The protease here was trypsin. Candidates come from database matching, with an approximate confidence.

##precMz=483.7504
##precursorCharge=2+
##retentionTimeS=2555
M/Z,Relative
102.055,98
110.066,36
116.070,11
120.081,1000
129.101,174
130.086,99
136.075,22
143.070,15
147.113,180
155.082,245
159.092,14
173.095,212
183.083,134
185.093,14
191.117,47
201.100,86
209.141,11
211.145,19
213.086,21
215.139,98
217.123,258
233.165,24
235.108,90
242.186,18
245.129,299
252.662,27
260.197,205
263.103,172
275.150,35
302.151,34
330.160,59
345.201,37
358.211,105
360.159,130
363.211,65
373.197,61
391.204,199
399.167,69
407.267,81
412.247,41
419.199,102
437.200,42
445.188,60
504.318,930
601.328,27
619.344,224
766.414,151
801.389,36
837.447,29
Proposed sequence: EAFDPFIK
Confidence: 0.99
Backbone bonds with an ion: 7 of 7; Observed mass: 965.486 Da; Stretches of unproven order: none
Peak annotations: 102.055 a1 | 120.081 Imm-F | 129.101 y1-H2O | 130.086 y1-NH3 | 147.113 y1 | 185.093 int. DP-CO | 213.086 int. DP | 235.108 int. FD-CO | 242.186 y2-H2O | 245.129 int. PF | 252.662 y4++ | 260.197 y2 | 263.103 int. FD | 358.211 int. PFI | 407.267 y3 | 504.318 y4 | 601.328 y5-H2O | 619.344 y5 | 766.414 y6 | 837.447 y7